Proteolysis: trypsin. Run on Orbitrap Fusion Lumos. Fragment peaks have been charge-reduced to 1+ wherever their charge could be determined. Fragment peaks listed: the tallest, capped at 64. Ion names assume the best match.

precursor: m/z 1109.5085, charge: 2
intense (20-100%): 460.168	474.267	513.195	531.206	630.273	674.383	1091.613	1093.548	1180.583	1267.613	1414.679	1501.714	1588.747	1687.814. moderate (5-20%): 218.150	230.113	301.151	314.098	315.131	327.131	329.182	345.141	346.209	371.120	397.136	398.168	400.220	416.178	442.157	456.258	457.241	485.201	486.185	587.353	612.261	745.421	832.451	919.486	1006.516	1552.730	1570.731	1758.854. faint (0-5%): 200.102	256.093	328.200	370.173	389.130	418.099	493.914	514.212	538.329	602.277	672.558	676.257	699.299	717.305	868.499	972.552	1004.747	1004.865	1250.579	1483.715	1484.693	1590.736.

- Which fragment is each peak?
  1588.747 [y16]; 1267.613 [y13]; 531.206 [b6]; 1501.714 [y15]; 1180.583 [y12]; 474.267 [y4]; 1414.679 [y14]; 1687.814 [y17]; 630.273 [b7]; 460.168 [b5]; 1093.548 [y11]; 674.383 [y6]; 513.195 [b6-H2O]; 1006.516 [y10]; 587.353 [y5]; 442.157 [b5-H2O]; 457.241 [y4-NH3]; 832.451 [y8]; 919.486 [y9]; 745.421 [y7]; 456.258 [y4-H2O]; 329.182 [y3-NH3]; 230.113 [internal-TGA]; 1570.731 [y16-H2O]; 1758.854 [y18]; 612.261 [b7-H2O]; 301.151 [internal-TGAA]; 371.120 [b4-H2O]; 345.141 [internal-DTGA]; 400.220 [internal-ASIQ]; 218.150 [y2]; 314.098 [b3-H2O]; 346.209 [y3]; 1484.693 [y15-NH3]; 717.305 [b8]; 328.200 [y3-H2O]; 1250.579 [y13-NH3]; 1483.715 [y15-H2O]; 699.299 [b8-H2O]; 602.277 [a7]; 389.130 [b4]; 200.102 [internal-QA]

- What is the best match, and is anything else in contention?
  1. DDTGAAVSSFSSSSSSASIQQAK, probability 99%

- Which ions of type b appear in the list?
  b4, b5, b6, b7 and b8.